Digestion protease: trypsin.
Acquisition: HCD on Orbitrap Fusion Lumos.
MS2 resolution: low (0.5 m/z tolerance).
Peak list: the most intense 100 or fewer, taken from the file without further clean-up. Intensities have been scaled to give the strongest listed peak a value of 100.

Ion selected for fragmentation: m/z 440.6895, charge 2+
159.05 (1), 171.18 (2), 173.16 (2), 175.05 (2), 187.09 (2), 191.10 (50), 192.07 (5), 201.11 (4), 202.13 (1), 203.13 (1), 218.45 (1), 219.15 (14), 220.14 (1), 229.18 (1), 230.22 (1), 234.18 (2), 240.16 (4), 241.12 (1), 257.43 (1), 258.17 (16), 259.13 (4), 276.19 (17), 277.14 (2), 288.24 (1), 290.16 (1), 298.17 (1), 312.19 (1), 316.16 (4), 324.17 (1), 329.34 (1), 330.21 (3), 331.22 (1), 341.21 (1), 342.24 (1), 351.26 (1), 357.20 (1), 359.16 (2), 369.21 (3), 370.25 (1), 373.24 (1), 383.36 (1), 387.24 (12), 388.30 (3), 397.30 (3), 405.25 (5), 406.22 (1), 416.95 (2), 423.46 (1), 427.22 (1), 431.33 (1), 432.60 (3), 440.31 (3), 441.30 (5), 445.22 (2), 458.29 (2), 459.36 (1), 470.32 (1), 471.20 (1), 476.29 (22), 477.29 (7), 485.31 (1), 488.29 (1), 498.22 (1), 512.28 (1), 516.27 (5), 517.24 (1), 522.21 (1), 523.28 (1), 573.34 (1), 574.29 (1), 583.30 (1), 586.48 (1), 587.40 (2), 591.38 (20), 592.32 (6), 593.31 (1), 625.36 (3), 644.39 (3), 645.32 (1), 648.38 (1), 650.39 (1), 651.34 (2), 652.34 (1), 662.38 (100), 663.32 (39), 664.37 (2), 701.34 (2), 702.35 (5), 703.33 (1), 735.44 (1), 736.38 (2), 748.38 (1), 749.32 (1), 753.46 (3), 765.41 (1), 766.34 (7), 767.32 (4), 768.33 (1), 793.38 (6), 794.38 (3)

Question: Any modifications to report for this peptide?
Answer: None.

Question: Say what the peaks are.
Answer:
y2 276.19
y5 591.38
y6 662.38
y7 793.38
y7 2+ 397.30
b2 219.15
y2-H2O 258.17
y6-H2O 644.39
b2-H2O 201.11
a2 191.10
b4-H2O or y3-H2O 387.24
y4 or b5 476.29
y5 iso1 592.32
y6-H2O iso1 645.32
y6 iso1 663.32
y7 iso1 794.38

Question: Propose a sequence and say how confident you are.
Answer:
1. SMADAEEK, probability 99%

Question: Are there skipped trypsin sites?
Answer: None.

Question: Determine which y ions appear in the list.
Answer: y2, y5, y6 and y7.

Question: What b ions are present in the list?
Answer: b2.